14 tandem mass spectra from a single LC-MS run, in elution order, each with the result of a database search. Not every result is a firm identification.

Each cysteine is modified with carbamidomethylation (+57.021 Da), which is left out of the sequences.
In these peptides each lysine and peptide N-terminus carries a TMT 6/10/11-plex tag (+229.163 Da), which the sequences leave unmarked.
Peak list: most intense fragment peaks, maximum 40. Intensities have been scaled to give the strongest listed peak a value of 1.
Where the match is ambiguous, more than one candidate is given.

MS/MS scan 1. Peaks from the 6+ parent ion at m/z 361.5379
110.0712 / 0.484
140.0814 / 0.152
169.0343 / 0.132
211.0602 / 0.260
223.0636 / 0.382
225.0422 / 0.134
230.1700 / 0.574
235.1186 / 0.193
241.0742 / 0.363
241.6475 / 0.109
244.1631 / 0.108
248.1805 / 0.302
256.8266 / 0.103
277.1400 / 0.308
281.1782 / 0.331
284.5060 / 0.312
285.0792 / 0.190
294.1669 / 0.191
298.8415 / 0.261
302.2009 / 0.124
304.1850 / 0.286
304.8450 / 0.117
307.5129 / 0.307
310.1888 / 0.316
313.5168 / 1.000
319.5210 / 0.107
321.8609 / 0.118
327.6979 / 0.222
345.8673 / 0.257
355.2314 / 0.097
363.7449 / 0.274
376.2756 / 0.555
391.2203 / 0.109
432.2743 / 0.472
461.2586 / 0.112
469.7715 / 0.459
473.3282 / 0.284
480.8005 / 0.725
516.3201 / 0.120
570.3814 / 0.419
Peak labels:
376.2756 y1
473.3282 y2
570.3814 y3
363.7449 y4++
432.2743 y5++
480.8005 y6++
516.3201 y7++
256.8266 b4+++
355.2314 y4-NH3++
327.6979 b3-NH3++
469.7715 b6-H3PO4++
391.2203 int PHR
110.0712 imm(H)
230.1700 intact tag
Likeliest peptide: RERPTS[Phospho]PAPHRPPK - 90%; RERPT[Phospho]SPAPHRPPK - 5%
The site of the modification is ambiguous.
Formula: C86[13C]8H157N28[15N]2O26P; From protein: NAD-dependent protein deacylase sirtuin-6 (SIRT6, Q8N6T7); Location: 333-346; Species: Homo sapiens

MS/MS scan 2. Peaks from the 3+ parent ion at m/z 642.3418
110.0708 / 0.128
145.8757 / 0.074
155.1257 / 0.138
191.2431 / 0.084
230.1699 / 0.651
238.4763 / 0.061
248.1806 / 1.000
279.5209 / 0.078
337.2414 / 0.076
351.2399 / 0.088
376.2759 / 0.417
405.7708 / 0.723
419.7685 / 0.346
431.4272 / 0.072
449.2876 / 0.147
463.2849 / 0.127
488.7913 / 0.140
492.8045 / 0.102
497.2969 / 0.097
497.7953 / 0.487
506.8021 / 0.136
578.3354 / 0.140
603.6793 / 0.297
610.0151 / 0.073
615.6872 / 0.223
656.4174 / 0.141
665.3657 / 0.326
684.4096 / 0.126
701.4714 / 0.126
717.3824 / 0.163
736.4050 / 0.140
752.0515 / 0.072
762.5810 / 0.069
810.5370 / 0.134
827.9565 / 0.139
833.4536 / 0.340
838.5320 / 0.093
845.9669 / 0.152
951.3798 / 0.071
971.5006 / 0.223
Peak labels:
376.2759 y1
578.3354 y3
665.3657 y4
736.4050 y5
833.4536 y6
701.4714 b3
351.2399 b3++
838.5320 b4
419.7685 b4++
463.2849 b5++
497.7953 b6-H3PO4++
810.5370 a4
110.0708 imm(H)
230.1699 intact tag
Likeliest peptide: KGGHSS[Phospho]PASSDK - 98%
Formula: C70[13C]12H137N19[15N]3O28P; From protein: PR domain zinc finger protein 2 (PRDM2, Q13029); Location: 1496-1507; Species: Homo sapiens

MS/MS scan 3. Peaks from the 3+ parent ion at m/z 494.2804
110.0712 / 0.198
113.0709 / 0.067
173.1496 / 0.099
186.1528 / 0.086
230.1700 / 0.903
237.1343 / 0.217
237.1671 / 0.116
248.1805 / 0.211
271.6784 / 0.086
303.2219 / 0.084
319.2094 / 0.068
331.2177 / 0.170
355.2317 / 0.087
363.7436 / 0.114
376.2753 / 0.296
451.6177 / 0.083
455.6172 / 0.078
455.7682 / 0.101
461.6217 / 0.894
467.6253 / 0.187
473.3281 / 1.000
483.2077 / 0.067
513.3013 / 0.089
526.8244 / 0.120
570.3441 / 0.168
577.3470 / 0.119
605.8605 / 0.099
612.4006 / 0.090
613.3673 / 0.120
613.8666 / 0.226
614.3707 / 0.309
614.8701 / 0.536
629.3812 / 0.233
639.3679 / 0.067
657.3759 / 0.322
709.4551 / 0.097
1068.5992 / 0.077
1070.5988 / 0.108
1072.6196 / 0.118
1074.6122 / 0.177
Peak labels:
376.2753 y1
473.3281 y2
237.1671 y2++
363.7436 y4++
331.2177 b1
612.4006 y3-NH3
709.4551 y4-NH3
355.2317 y4-NH3++
526.8244 y8-H3PO4++
570.3441 b4-H3PO4
657.3759 b5-H3PO4
455.7682 b7-H3PO4++
303.2219 a1
461.6217 parent-H3PO4+++
230.1700 intact tag
Likeliest peptide: TLS[Phospho]GSPRPK - 55%; TLSGS[Phospho]PRPK - 45%
The site of the modification is ambiguous.
From protein: CDK5 and ABL1 enzyme substrate 1 (CABLES1, Q8TDN4); Location: 309-317; Species: Homo sapiens

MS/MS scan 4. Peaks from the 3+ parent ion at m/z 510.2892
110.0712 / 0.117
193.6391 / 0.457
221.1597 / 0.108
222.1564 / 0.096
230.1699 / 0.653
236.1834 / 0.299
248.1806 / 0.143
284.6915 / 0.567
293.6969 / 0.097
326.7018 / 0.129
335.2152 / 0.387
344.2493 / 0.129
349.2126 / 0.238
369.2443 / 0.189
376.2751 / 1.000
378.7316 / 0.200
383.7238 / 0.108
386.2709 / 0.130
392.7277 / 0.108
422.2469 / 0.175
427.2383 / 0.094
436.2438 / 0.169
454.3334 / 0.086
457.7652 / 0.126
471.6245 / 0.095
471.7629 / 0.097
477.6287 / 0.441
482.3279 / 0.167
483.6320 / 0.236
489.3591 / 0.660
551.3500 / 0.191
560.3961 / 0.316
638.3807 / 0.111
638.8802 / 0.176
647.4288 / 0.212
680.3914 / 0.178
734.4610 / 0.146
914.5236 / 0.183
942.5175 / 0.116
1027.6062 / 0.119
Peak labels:
376.2751 y1
489.3591 y2
560.3961 y3
647.4288 y4
734.4610 y5
386.2709 b1
193.6391 b1++
482.3279 b2-NH3
284.6915 b3-H3PO4++
349.2126 b4-H3PO4++
392.7277 b5-H3PO4++
436.2438 b6-H3PO4++
942.5175 b7-H3PO4
471.7629 b7-H3PO4++
477.6287 parent-H3PO4+++
230.1699 intact tag
Likeliest peptide: RLS[Phospho]ESSALK - 99%
Formula: C57[13C]8H116N15[15N]2O22P; From protein: ATPase WRNIP1 (WRNIP1, Q96S55); Location: 73-81; Species: Homo sapiens

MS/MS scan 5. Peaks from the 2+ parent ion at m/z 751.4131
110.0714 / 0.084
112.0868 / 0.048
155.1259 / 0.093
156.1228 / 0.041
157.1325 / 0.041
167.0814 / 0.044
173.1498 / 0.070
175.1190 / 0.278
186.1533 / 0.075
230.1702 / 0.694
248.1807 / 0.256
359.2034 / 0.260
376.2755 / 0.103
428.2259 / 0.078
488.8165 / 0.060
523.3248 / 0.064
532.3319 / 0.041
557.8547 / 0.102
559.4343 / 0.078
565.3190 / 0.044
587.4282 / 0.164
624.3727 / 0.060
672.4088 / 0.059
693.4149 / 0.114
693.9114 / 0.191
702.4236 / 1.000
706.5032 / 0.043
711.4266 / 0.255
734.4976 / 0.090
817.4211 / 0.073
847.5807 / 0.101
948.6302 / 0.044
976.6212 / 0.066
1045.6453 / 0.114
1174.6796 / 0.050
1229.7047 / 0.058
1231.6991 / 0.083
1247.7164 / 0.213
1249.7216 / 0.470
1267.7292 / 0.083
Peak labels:
175.1190 y1
359.2034 y3
587.4282 b1
734.4976 b2
847.5807 b3
976.6212 b4
488.8165 b4++
428.2259 y4-H3PO4
817.4211 y7-H3PO4
1045.6453 b5-H3PO4
523.3248 b5-H3PO4++
559.4343 a1
706.5032 a2
948.6302 a4
702.4236 parent-H3PO4++
112.0868 imm(R-NH3)
230.1702 intact tag
Likeliest peptide: KFLES[Phospho]PSR - 99%
Formula: C59[13C]8H111N14[15N]2O20P; From protein: YEATS domain-containing protein 2 (YEATS2, Q9ULM3); Location: 114-121; Species: Homo sapiens

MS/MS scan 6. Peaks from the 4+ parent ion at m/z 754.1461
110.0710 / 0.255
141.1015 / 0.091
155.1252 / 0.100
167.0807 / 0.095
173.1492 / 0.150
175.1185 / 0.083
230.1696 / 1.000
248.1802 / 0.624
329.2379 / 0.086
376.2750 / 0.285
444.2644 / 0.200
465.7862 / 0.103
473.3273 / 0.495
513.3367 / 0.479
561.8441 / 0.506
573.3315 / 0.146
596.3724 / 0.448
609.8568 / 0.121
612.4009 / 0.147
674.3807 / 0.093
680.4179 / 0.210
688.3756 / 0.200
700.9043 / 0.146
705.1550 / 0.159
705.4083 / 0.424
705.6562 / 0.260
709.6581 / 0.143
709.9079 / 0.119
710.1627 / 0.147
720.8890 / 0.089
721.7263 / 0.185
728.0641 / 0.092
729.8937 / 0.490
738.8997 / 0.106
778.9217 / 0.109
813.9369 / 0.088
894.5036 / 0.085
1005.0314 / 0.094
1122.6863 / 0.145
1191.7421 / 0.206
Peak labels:
376.2750 y1
473.3273 y2
513.3367 y7++
329.2379 b1
444.2644 b2
465.7862 b4++
573.3315 b6++
688.3756 b8++
612.4009 y3-NH3
1191.7421 y9-H3PO4
596.3724 y9-H3PO4++
680.4179 y11-H3PO4++
720.8890 y11-NH3++
729.8937 b9-H3PO4++
813.9369 b11-H3PO4++
230.1696 intact tag
Likeliest peptide: VDKETNTET[Phospho]PAPS[Phospho]PTVVRPK - 95%
Formula: C117[13C]12H218N29[15N]3O45P2; From protein: Protein KIBRA (WWC1, Q8IX03); Location: 887-906; Species: Homo sapiens

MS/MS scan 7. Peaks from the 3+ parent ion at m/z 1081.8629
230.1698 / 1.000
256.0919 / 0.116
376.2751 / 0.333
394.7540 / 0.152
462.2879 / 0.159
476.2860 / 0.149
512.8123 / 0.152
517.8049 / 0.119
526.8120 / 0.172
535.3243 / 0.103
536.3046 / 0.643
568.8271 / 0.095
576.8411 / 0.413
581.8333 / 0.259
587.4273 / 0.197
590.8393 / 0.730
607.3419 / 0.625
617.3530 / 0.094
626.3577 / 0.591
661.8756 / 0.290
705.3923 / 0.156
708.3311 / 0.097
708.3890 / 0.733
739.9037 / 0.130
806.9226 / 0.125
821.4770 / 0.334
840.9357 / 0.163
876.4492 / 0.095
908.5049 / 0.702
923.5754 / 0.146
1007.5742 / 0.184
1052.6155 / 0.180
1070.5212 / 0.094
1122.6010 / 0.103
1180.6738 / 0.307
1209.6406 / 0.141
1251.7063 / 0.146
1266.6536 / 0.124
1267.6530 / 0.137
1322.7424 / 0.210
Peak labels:
376.2751 y1
536.3046 y2
607.3419 y3
708.3890 y4
821.4770 y5
908.5049 y6
1007.5742 y7
1122.6010 y8
1209.6406 y9
1266.6536 y10
587.4273 b1
394.7540 b4++
476.2860 b5++
1052.6155 b6
526.8120 b6++
1180.6738 b7
590.8393 b7++
1251.7063 b8
626.3577 b8++
1322.7424 b9
661.8756 b9++
705.3923 b10++
517.8049 b6-H2O++
581.8333 b7-H2O++
617.3530 b8-H2O++
739.9037 b11-H3PO4++
840.9357 b13-H3PO4++
876.4492 b14-H3PO4++
230.1698 intact tag
1267.6530 y10 isotope
Likeliest peptide: KGGSYTQAASS[Phospho]DSAQGSDVSLTACK - 75%; KGGSYTQAASSDS[Phospho]AQGSDVSLTACK - 20%
The site of the modification is ambiguous.
From protein: HLA class I histocompatibility antigen, A alpha chain (HLA-A, P04439); Location: 340-364; Species: Homo sapiens

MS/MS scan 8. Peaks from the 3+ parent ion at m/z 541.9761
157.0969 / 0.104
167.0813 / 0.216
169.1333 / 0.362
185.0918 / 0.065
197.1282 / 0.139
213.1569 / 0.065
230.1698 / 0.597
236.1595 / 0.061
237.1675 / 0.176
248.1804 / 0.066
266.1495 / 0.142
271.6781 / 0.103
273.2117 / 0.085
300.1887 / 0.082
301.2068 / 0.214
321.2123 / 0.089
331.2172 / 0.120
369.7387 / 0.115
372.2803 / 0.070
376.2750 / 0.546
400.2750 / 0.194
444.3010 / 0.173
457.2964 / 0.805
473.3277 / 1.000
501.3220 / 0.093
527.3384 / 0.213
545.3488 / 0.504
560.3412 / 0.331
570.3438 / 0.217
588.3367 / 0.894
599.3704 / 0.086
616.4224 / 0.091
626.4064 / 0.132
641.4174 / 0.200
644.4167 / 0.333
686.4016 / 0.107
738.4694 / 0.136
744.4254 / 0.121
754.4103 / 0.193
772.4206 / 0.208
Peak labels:
376.2750 y1
473.3277 y2
237.1675 y2++
331.2172 b1
444.3010 b2
545.3488 b3
644.4167 b4
271.6781 y3-H3PO4++
599.3704 y4-H3PO4
300.1887 y4-H3PO4++
686.4016 y5-H3PO4
527.3384 b3-H2O
626.4064 b4-H2O
616.4224 a4
230.1698 intact tag
Likeliest peptide: TITVPVSGS[Phospho]PK - 98%
Formula: C64[13C]8H125N14[15N]2O23P; From protein: BRCA2-interacting transcriptional repressor EMSY (EMSY, Q7Z589); Location: 230-240; Species: Homo sapiens

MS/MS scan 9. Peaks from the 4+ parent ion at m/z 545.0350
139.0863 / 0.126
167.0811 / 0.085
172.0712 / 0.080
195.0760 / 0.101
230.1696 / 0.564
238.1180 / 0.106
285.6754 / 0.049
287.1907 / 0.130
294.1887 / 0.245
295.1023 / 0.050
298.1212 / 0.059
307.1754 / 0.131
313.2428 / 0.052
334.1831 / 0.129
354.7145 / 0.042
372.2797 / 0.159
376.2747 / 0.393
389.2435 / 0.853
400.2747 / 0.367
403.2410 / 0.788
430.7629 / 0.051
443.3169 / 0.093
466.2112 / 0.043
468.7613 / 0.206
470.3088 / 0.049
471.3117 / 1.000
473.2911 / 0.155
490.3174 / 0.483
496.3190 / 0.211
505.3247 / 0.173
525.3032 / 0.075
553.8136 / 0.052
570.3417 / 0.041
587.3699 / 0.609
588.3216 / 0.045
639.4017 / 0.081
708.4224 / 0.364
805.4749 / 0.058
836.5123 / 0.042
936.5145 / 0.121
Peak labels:
376.2747 y1
490.3174 y2
587.3699 y3
294.1887 y3++
287.1907 b1
400.2747 b2
471.3117 b3
639.4017 b5
473.2911 y2-NH3
570.3417 y3-NH3
285.6754 y3-NH3++
708.4224 b6-H3PO4
805.4749 b7-H3PO4
936.5145 b8-H3PO4
372.2797 a2
443.3169 a3
172.0712 int GN
230.1696 intact tag
Likeliest peptide: GIAPAS[Phospho]PMLGNASNPNK - 99%
Formula: C85[13C]8H156N23[15N]2O30PS; From protein: MAP/microtubule affinity-regulating kinase 3 (MARK3, P27448); Location: 464-480; Species: Homo sapiens

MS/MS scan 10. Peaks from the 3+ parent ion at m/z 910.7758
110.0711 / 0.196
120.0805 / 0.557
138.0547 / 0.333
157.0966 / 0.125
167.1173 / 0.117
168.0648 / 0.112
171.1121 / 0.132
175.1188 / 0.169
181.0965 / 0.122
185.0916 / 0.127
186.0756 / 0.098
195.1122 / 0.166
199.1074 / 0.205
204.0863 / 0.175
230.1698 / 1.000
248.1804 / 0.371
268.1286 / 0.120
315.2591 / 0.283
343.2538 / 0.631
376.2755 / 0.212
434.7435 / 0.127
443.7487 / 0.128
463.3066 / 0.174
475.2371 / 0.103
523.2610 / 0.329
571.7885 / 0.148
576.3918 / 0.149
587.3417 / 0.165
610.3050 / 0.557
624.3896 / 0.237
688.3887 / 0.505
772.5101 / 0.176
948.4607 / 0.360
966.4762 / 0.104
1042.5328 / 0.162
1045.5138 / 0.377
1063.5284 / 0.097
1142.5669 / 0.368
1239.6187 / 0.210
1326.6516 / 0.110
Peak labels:
175.1188 y1
610.3050 y5
343.2538 b1
587.3417 b3
688.3887 b4
948.4607 y9-H3PO4
1045.5138 y10-H3PO4
523.2610 y10-H3PO4++
1142.5669 y11-H3PO4
571.7885 y11-H3PO4++
1239.6187 y12-H3PO4
1326.6516 y13-H3PO4
624.3896 b4-CH4SO
315.2591 a1
157.0966 int SP-CO
167.1173 int PP-CO
171.1121 int TP-CO
181.0965 int TP-H2O
185.0916 int SP
195.1122 int PP
199.1074 int TP
110.0711 imm(H)
120.0805 imm(F)
230.1698 intact tag
Likeliest peptide: IPM[Oxidation]TPTSSFVSPPPPTAS[Phospho]PHSNR - 80%; IPM[Oxidation]TPTSSFVSPPPPT[Phospho]ASPHSNR - 10%
The site of the modification is ambiguous.
From protein: Interferon regulatory factor 2-binding protein 2 (IRF2BP2, Q7Z5L9); Location: 389-411; Species: Homo sapiens

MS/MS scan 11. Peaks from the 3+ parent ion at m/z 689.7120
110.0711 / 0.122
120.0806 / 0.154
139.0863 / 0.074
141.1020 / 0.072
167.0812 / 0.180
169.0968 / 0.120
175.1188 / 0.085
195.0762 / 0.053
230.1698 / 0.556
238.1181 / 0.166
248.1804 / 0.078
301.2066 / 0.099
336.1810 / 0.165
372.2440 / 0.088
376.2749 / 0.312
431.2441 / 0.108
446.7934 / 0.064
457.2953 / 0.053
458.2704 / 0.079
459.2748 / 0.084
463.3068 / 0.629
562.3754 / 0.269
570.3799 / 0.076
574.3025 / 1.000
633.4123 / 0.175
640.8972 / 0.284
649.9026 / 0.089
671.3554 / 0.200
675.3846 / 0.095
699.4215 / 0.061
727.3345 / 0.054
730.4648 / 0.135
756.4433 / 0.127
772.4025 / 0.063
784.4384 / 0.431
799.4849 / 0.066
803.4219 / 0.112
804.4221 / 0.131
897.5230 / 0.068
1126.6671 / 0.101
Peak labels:
376.2749 y1
463.3068 y2
562.3754 y3
633.4123 y4
730.4648 y5
301.2066 b1
372.2440 b2
459.2748 b3
574.3025 b4
671.3554 b5
784.4384 b6
897.5230 b7
799.4849 y6-H3PO4
649.9026 y11-H3PO4++
756.4433 a6
141.1020 int PA-CO
169.0968 int PA
230.1698 intact tag
Likeliest peptide: AASDPLLSSVS[Phospho]PAVSK - 80%; AASDPLLSS[Phospho]VSPAVSK - 10%; AASDPLLS[Phospho]SVSPAVSK - 10%
The site of the modification is ambiguous.
From protein: Transcription factor E3 (TFE3, P19532); Location: 546-561; Species: Homo sapiens

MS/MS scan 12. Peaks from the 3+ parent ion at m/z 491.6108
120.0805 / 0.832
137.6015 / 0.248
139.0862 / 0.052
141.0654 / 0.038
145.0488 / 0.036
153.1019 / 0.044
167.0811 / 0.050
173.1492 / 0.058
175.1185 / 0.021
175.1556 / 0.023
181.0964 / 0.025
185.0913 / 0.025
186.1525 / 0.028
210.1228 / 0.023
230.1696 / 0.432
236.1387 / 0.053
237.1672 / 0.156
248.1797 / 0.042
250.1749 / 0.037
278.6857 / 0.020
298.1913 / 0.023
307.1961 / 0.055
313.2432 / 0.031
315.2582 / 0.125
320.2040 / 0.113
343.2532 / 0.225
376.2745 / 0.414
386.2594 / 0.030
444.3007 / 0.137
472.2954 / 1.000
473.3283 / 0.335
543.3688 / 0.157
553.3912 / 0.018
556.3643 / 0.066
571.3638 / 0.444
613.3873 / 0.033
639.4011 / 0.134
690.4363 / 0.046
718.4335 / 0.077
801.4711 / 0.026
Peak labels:
376.2745 y1
473.3283 y2
237.1672 y2++
343.2532 b1
472.2954 b2
571.3638 b3
718.4335 b4
556.3643 y3-H3PO4
278.6857 y3-H3PO4++
801.4711 b5-H2O
315.2582 a1
444.3007 a2
543.3688 a3
690.4363 a4
120.0805 imm(F)
230.1696 intact tag
Likeliest peptide: LEVFTT[Phospho]PK - 95%
Formula: C60[13C]8H112N11[15N]2O20P; From protein: Protein ELYS (AHCTF1, Q8WYP5); Location: 1252-1259; Species: Homo sapiens

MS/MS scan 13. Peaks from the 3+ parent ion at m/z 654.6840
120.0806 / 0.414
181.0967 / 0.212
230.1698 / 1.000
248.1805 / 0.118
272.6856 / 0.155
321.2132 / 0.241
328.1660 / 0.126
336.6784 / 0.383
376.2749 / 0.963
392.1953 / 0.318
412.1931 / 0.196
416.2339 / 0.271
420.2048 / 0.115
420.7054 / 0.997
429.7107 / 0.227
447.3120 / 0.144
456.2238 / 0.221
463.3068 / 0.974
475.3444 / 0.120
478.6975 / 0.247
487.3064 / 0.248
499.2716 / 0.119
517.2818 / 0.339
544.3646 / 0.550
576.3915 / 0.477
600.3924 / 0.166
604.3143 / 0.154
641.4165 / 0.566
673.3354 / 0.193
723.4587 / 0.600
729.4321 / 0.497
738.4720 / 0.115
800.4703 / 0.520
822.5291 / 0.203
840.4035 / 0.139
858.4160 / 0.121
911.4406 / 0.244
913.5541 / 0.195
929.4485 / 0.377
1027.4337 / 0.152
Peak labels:
376.2749 y1
463.3068 y2
576.3915 y3
723.4587 y4
822.5291 y5
416.2339 b2
517.2818 b3
604.3143 b4
1027.4337 b8
499.2716 b3-H2O
673.3354 b5-H3PO4
858.4160 b7-H3PO4
929.4485 b8-H3PO4
120.0806 imm(F)
230.1698 intact tag
Likeliest peptide: ADTSS[Phospho]QGALVFLSK - 95%; ADTS[Phospho]SQGALVFLSK - 5%
The site of the modification is ambiguous.
Formula: C78[13C]8H143N18[15N]2O29P; From protein: FMR1-interacting protein NUFIP2 (NUFIP2, Q7Z417); Location: 604-617; Species: Homo sapiens

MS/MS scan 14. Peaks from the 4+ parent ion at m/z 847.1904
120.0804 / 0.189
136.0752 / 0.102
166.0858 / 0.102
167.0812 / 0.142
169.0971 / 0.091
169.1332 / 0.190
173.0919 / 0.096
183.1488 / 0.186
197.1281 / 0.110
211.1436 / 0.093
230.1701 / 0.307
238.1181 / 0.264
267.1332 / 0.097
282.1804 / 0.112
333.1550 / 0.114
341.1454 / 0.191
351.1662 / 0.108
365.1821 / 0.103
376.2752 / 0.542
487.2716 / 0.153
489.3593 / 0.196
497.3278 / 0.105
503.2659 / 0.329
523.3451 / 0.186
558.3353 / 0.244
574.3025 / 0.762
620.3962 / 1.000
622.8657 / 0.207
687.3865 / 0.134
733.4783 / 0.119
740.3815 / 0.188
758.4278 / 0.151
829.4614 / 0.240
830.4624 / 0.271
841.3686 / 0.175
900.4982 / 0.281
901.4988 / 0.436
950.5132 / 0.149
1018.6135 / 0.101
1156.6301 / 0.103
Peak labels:
376.2752 y1
523.3451 y2
620.3962 y3
733.4783 y4
1018.6135 y7
558.3353 y8++
503.2659 b3
574.3025 b4
740.3815 b6-H3PO4
950.5132 b8-H3PO4
169.0971 int AP
169.1332 int PV-CO
183.1488 int PI-CO
197.1281 int PV
211.1436 int PI
341.1454 int PGAD
120.0804 imm(F)
230.1701 intact tag
Likeliest peptide: DSAAPS[Phospho]PIPGADNLSADPVVSPPTSIPFK - 90%
Formula: C143[13C]8H240N33[15N]2O50P; From protein: FK506-binding protein 15 (FKBP15, Q5T1M5); Location: 306-334; Species: Homo sapiens

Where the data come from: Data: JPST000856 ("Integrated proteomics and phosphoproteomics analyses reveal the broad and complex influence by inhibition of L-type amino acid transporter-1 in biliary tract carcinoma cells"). Organism of origin: Homo sapiens. Sample conditions: strain: HuCCT1; material: biliary tract cancer cells; extract: IMAC phosphopeptide enrichment. Peptides were generated by digestion with trypsin. Spectrometer: Q Exactive.